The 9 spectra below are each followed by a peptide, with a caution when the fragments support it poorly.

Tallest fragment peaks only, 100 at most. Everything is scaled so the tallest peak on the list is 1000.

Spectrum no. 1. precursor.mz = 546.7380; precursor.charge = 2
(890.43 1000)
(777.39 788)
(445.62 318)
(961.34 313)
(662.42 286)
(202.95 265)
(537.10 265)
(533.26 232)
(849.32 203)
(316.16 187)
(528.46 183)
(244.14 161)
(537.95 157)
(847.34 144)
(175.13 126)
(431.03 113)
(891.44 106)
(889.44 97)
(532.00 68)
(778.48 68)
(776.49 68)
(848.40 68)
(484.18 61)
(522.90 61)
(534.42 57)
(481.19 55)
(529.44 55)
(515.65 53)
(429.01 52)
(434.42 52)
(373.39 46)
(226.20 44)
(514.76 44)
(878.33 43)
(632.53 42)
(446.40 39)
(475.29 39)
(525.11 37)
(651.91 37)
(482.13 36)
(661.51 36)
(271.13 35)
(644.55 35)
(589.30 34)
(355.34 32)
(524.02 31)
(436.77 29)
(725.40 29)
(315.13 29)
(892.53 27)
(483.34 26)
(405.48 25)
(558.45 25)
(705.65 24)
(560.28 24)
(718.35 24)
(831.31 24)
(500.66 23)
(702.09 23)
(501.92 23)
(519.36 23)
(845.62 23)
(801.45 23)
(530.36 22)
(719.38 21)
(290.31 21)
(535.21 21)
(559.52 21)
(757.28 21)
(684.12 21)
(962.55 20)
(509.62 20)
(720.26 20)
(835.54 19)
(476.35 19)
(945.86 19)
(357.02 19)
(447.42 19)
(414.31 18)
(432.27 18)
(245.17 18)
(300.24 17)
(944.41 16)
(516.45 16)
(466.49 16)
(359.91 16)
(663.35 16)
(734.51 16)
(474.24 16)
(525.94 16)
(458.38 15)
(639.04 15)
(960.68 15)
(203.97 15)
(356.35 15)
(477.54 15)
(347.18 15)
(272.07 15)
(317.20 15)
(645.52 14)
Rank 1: MALDQ(deam)C(cam)EPK
ID confidence: confident
Assignments: a2 = 175.13; b2 = 202.95; y2-H2O = 226.20; y2 = 244.14; b3 = 316.16; y3 = 373.39; b4 = 431.03; y7²⁺ = 445.62; y4 = 533.26; y4 13C = 534.42; b5 = 560.28; y5 = 662.42; y5 13C = 663.35; y6 = 777.39; y6 13C = 778.48; b7-H2O = 831.31; b7 = 849.32; y7 = 890.43; y7 13C = 891.44; y8 = 961.34

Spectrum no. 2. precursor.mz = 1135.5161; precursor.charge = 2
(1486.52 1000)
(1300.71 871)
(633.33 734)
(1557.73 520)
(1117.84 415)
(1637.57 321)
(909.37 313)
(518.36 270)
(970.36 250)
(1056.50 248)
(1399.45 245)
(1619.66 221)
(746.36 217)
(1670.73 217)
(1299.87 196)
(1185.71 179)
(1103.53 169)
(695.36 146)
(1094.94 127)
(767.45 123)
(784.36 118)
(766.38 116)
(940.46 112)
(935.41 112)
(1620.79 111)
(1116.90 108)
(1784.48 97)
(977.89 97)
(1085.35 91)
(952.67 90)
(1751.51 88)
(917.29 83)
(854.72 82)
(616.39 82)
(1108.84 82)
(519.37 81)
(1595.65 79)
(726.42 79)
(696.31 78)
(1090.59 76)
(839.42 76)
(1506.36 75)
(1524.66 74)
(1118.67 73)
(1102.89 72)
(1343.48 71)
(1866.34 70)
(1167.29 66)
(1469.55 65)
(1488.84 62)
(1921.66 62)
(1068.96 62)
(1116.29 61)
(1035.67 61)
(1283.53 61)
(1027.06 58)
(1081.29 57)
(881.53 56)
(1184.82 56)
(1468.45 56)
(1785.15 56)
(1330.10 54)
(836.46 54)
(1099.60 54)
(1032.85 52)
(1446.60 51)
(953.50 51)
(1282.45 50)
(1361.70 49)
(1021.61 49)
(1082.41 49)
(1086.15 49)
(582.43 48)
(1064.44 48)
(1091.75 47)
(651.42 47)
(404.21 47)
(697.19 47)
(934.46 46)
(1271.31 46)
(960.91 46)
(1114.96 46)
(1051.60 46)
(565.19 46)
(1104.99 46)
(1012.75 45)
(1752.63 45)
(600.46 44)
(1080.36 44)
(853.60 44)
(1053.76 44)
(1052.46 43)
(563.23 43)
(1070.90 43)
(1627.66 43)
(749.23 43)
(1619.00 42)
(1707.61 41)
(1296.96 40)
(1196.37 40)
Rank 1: SLDGLNLASVDEM(ox)YIN(deam)NNDR
ID confidence: leaning
Other contenders: SLDGLNLASVDEM(ox)YINN(deam)NDR (doubtful); SLDGLNLASVDEM(ox)YINNN(deam)DR (doubtful)
The doubt is over which residue is modified.
Assignments under the best match: y3 = 404.21; y4 = 518.36; y4 13C = 519.37; b6-H2O = 582.43; b6 = 600.46; y5 = 633.33; b7-H2O = 695.36; y6 = 746.36; b8-H2O = 766.38; b8-NH3 = 767.45; b8 = 784.36; b9-H2O = 853.60; y7 = 909.37; y16-H2O²⁺ = 940.46; b10-H2O = 952.67; b10 = 970.36; y17²⁺ = 977.89; y18²⁺ = 1035.67; y8 = 1056.50; b11 = 1085.35; b11 13C = 1086.15; y9 = 1185.71; y10-H2O = 1282.45; y10-NH3 = 1283.53; y10 = 1300.71; b13-H2O = 1343.48; b13 = 1361.70; y11 = 1399.45; y12-NH3 = 1469.55; y12 = 1486.52; b14 = 1524.66; y13 = 1557.73; b15-H2O = 1619.66; b15 = 1637.57; y14 = 1670.73; y15 = 1784.48

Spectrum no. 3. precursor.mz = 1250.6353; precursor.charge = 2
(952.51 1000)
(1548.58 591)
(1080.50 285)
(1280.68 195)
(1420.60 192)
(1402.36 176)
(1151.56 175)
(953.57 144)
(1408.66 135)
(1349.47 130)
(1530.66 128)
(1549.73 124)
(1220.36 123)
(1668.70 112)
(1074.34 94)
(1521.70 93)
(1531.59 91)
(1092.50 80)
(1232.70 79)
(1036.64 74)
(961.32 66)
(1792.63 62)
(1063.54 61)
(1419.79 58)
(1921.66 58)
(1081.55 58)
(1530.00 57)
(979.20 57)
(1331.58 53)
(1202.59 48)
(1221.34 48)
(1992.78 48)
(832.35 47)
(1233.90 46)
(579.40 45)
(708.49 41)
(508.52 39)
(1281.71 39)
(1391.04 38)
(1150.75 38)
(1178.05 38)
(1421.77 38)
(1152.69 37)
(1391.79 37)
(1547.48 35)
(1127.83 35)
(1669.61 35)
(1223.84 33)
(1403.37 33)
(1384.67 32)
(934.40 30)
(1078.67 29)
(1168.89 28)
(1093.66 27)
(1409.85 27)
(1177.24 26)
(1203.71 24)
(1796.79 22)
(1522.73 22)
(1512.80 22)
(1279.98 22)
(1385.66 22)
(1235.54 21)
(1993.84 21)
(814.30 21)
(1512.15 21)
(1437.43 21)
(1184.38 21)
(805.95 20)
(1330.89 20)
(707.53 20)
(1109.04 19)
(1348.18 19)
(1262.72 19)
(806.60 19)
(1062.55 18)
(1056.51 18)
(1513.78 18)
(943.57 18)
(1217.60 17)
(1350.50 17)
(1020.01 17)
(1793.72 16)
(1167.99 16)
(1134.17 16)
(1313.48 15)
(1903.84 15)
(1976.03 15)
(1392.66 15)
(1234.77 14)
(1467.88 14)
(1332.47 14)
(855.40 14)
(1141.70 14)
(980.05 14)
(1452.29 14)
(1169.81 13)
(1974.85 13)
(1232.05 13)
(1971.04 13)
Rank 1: SILDTSSQFLQQ(deam)AQPFEAYVVK
ID confidence: fairly confident
Assignments: y5 = 579.40; y6 = 708.49; b8-H2O = 814.30; b8 = 832.35; y7 = 855.40; y8-H2O = 934.40; y8 = 952.51; y8 13C = 953.57; b9-H2O = 961.32; b9 = 979.20; b9 13C = 980.05; y18²⁺ = 1036.64; y9-NH3 = 1063.54; b10-H2O = 1074.34; y9 = 1080.50; y9 13C = 1081.55; b10 = 1092.50; b10 13C = 1093.66; y10 = 1151.56; y10 13C = 1152.69; b11-H2O = 1202.59; b11-H2O 13C = 1203.71; b11 = 1220.36; b11 13C = 1221.34; y11 = 1280.68; y11 13C = 1281.71; b12-H2O = 1331.58; b12 = 1349.47; b12 13C = 1350.50; y12 = 1408.66; y12 13C = 1409.85; b13 = 1420.60; b13 13C = 1421.77; y13 = 1521.70; y13 13C = 1522.73; b14-H2O = 1530.66; b14 = 1548.58; b14 13C = 1549.73; y14 = 1668.70; y14 13C = 1669.61; b16 = 1792.63; b16 13C = 1793.72; y15 = 1796.79; b17 = 1921.66; b18 = 1992.78; b18 13C = 1993.84

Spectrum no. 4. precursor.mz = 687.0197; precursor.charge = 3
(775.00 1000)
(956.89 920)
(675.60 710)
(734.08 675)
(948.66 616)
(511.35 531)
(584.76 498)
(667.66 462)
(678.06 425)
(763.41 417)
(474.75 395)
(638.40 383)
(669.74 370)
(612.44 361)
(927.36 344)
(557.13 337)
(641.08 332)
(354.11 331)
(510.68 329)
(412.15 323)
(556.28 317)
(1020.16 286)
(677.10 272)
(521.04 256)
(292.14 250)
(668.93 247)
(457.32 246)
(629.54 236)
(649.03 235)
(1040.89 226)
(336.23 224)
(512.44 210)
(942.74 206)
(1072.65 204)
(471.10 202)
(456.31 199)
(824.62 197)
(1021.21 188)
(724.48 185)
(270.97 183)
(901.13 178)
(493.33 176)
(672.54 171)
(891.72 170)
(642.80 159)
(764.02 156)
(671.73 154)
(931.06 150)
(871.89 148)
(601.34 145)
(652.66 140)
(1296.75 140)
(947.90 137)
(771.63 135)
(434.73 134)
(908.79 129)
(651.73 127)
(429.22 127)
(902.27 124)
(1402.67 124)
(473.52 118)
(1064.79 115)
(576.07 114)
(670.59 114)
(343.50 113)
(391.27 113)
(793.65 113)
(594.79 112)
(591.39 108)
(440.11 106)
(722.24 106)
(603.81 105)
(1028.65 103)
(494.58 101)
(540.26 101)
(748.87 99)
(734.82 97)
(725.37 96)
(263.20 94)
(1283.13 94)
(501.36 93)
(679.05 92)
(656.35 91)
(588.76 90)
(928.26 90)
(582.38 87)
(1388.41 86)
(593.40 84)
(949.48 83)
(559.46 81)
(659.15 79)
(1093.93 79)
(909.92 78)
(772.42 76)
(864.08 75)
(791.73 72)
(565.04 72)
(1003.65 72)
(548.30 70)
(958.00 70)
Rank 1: VGSPAVTNSNIAGQGLDW(diox)LK
ID confidence: fairly confident
Assignments: b5 = 412.15; y8²⁺ = 474.75; b6-H2O = 493.33; b6 = 511.35; b6 13C = 512.44; b11²⁺ = 521.04; b12²⁺ = 556.28; b13²⁺ = 584.76; y4 = 593.40; b7 = 612.44; b14²⁺ = 649.03; y12²⁺ = 667.66; y13²⁺ = 724.48; b16²⁺ = 734.08; y6 = 763.41; y14²⁺ = 775.00; b17²⁺ = 791.73; y15²⁺ = 824.62; b18-H2O²⁺ or y7 = 891.72; y17²⁺ = 908.79; b10 = 927.36; b10 13C = 928.26; y8 = 948.66; y8 13C = 949.48; b19²⁺ = 956.89; b14 = 1296.75

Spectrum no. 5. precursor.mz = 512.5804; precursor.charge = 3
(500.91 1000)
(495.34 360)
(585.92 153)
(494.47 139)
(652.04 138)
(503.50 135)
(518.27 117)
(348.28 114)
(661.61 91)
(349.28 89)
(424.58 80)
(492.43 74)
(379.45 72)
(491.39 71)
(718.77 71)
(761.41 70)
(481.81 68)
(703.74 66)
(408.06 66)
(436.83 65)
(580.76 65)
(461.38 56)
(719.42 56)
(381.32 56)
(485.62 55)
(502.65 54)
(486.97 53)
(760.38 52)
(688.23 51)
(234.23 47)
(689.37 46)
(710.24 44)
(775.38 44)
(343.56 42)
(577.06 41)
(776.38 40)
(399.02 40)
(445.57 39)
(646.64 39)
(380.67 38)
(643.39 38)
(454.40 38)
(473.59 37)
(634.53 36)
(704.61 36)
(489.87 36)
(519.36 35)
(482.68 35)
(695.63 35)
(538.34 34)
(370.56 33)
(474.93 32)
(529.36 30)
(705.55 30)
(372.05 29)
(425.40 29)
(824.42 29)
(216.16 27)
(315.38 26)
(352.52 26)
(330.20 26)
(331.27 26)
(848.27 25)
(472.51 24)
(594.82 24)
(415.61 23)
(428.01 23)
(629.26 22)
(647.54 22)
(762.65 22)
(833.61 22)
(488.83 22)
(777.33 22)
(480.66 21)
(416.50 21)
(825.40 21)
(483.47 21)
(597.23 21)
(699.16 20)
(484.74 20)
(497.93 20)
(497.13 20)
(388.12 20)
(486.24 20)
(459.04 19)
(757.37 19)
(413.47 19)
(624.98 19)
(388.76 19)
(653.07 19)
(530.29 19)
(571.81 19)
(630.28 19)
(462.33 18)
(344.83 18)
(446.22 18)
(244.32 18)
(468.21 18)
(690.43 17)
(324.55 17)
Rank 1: VDKGSSNSGGQ(deam)GINSK
ID confidence: fairly confident
Other contenders: VDKGSSNSGGQGIN(deam)SK (doubtful)
The doubt is over which residue is modified.
Assignments under the best match: y2 = 234.23; y3 = 348.28; y9²⁺ = 424.58; y4 = 461.38; y4 13C = 462.33; b11-H2O²⁺ = 500.91; y5 = 518.27; y5 13C = 519.36; b13-H2O²⁺ = 585.92; b14²⁺ = 652.04; y14²⁺ = 661.61; y8 = 761.41; b8 = 775.38

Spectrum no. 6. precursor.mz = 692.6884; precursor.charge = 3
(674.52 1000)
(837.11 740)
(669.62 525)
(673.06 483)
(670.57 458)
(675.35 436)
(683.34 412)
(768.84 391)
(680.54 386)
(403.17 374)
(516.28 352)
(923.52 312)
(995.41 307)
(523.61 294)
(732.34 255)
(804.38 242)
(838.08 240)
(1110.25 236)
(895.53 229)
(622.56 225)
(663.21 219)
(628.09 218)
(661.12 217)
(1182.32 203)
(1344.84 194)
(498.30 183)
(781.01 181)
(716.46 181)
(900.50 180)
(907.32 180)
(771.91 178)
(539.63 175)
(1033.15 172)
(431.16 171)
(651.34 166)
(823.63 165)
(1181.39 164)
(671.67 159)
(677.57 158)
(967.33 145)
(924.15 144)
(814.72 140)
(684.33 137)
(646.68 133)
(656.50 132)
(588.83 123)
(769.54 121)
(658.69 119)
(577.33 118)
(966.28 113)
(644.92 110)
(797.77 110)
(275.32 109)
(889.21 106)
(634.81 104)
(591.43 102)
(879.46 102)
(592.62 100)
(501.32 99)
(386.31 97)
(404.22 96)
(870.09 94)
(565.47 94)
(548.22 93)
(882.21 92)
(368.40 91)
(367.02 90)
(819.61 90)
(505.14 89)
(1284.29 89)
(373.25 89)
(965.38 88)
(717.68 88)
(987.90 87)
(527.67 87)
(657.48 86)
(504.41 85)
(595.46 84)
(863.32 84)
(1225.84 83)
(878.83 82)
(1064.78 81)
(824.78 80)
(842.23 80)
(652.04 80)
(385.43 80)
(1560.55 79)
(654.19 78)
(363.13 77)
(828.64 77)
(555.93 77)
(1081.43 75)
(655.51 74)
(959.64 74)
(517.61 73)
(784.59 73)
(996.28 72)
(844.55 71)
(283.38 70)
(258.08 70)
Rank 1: SE(me)AEPLQLIDAYSELQQK
ID confidence: leaning
Other contenders: SEAE(me)PLQLIDAYSELQQK (doubtful)
The doubt is over which residue is modified.
Assignments under the best match: y2-NH3 = 258.08; y2 = 275.32; y3 = 403.17; y3 13C = 404.22; b4 = 431.16; b9²⁺ or y4-H2O = 498.30; y4 = 516.28; b10²⁺ = 555.93; b11²⁺ = 591.43; y11²⁺ = 654.19; b12²⁺ = 673.06; b13²⁺ = 716.46; y6 = 732.34; b14-H2O²⁺ = 771.91; b14²⁺ = 781.01; y14²⁺ = 823.63; b15-H2O²⁺ = 828.64; b15²⁺ = 837.11; y7 = 895.53; y16²⁺ = 923.52; b17²⁺ = 965.38; y8 = 966.28; b9 or y17²⁺ = 995.41; y9 = 1081.43; b11 = 1181.39; b14 = 1560.55

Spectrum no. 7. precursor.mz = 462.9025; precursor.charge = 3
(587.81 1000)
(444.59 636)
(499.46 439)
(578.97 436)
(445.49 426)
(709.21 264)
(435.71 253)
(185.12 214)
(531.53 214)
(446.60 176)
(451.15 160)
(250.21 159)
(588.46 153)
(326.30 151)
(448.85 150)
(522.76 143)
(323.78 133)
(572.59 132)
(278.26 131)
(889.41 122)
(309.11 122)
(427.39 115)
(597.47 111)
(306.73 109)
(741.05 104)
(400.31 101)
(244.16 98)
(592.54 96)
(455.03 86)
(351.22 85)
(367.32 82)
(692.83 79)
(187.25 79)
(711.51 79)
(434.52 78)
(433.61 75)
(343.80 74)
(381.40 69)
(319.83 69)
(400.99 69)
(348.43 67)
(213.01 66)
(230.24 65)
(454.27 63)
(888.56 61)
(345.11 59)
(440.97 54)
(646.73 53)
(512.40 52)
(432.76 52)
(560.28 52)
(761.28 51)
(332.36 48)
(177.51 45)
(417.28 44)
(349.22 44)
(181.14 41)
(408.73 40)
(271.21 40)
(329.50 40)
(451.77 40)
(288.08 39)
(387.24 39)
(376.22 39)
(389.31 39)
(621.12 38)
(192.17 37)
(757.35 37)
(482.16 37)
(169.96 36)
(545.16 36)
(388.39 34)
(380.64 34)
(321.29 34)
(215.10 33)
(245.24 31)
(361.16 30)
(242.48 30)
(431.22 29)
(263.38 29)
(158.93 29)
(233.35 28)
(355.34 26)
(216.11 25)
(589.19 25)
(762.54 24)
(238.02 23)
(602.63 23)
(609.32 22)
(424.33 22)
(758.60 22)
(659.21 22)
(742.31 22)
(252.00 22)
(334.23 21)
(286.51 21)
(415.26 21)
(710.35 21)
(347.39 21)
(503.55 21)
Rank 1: VIIN(deam)GENM(ox)PGTPK
ID confidence: confident
Assignments: a2 = 185.12; y2 = 244.16; y6²⁺ = 323.78; b3 = 326.30; b8-H2O²⁺ = 435.71; b8²⁺ = 444.59; y5 = 499.46; y10²⁺ = 531.53; b11²⁺ = 572.59; y11-H2O²⁺ = 578.97; y11²⁺ = 587.81; b8 = 888.56; y8 = 889.41

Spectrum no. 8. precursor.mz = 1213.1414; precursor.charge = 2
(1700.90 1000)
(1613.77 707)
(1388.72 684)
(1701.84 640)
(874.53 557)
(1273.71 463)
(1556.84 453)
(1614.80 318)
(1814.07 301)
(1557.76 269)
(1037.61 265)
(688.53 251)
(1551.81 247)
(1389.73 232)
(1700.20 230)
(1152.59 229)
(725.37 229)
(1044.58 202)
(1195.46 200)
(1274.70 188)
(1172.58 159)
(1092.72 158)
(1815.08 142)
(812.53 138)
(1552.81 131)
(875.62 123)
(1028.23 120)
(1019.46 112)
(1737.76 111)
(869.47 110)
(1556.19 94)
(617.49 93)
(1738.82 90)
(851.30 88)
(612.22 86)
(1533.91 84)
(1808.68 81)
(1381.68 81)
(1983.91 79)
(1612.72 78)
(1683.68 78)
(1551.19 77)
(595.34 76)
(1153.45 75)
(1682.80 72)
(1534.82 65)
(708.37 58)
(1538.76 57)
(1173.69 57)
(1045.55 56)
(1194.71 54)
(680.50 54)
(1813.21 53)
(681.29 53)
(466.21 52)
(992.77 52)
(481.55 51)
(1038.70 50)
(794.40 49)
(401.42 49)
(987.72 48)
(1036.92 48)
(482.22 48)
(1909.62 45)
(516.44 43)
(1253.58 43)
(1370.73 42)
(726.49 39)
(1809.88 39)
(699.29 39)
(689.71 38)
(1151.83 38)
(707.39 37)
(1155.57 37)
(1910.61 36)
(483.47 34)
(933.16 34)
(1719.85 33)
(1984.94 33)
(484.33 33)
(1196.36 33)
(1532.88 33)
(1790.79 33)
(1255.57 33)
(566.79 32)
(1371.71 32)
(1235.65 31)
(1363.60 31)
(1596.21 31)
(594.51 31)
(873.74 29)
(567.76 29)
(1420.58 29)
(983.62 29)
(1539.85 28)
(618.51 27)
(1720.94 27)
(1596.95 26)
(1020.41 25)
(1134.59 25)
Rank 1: IQEAGLISGPAN(deam)TQGIWATDLLR
ID confidence: confident
Assignments: y3 = 401.42; b5-NH3 = 482.22; y4 = 516.44; b6-NH3 = 595.34; b6 = 612.22; y5 = 617.49; y5 13C = 618.51; y6 = 688.53; y6 13C = 689.71; b7-H2O = 707.39; b7-NH3 = 708.37; b7 = 725.37; b7 13C = 726.49; b8-H2O = 794.40; b8 = 812.53; y16²⁺ or b9-H2O = 851.30; b9 = 869.47; y7 = 874.53; y7 13C = 875.62; y8 = 987.72; y20²⁺ = 1028.23; b11 = 1037.61; b11 13C = 1038.70; y9 = 1044.58; y9 13C = 1045.55; y21²⁺ = 1092.72; b12-H2O = 1134.59; b12 = 1152.59; b12 13C = 1153.45; y10-NH3 = 1155.57; y10 = 1172.58; y10 13C = 1173.69; b13-H2O = 1235.65; b13 = 1253.58; y11 = 1273.71; y11 13C = 1274.70; y12-H2O = 1370.73; b14 = 1381.68; y12 = 1388.72; y12 13C = 1389.73; b16-H2O = 1533.91; y14-H2O = 1538.76; b16 = 1551.81; b16 13C = 1552.81; y14 = 1556.84; y14 13C = 1557.76; y15 = 1613.77; y15 13C = 1614.80; y16-H2O = 1682.80; y16-H2O 13C = 1683.68; y16 = 1700.90; y16 13C = 1701.84; b17-H2O = 1719.85; b17 = 1737.76; b17 13C = 1738.82; y17 = 1814.07; y17 13C = 1815.08

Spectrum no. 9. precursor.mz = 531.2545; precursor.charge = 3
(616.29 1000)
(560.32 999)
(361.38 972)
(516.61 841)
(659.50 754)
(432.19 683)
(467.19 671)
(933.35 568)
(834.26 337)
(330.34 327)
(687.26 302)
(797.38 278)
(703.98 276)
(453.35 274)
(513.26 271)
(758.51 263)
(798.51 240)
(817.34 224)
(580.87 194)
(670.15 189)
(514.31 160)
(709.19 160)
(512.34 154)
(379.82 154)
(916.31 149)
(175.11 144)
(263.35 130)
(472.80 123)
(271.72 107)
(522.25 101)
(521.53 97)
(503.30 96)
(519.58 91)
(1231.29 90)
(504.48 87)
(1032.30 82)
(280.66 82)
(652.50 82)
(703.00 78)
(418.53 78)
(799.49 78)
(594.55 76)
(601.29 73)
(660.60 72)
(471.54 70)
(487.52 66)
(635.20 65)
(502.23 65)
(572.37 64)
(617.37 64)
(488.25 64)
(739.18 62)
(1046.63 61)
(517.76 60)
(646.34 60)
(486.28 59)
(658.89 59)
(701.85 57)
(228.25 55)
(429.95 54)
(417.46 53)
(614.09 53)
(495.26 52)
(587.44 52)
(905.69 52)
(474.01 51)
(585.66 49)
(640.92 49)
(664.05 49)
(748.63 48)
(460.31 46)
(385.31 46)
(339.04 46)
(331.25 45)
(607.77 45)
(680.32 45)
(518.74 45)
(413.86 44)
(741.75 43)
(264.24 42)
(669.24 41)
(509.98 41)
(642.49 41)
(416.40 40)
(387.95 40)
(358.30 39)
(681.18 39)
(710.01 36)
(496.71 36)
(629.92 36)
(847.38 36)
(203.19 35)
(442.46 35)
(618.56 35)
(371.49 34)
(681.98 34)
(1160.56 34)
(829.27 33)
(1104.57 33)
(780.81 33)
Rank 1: NAN(deam)GDDVFVVQAWR
ID confidence: fairly confident
Other contenders: N(deam)ANGDDVFVVQAWR (doubtful)
The doubt is over which residue is modified.
Assignments under the best match: y1 = 175.11; y4²⁺ = 280.66; y5²⁺ = 330.34; b4 = 358.30; y2 = 361.38; y6²⁺ = 379.82; y3 = 432.19; y7²⁺ = 453.35; b9²⁺ = 467.19; b10²⁺ = 516.61; y4 = 560.32; b11²⁺ = 580.87; b12²⁺ = 616.29; y11²⁺ = 646.34; y5 = 659.50; y5 13C = 660.60; b7 = 687.26; y12²⁺ = 703.98; b13²⁺ = 709.19; y6 = 758.51; b8-NH3 = 817.34; b8 = 834.26; b9 = 933.35; b10 = 1032.30; b11 = 1160.56

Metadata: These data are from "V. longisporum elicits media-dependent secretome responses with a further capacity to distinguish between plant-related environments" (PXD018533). organism=Verticillium longisporum. Sample details: strain: Vl43; material: culture supernatant (exoproteome); medium: simulated xylem medium; time: 4 days in test medium after 4 days pre-culture. Proteolytic enzyme: trypsin. The fragmentation method was CID, and the measurements were made on LTQ Orbitrap Velos. Fragment tolerance: 0.5 m/z.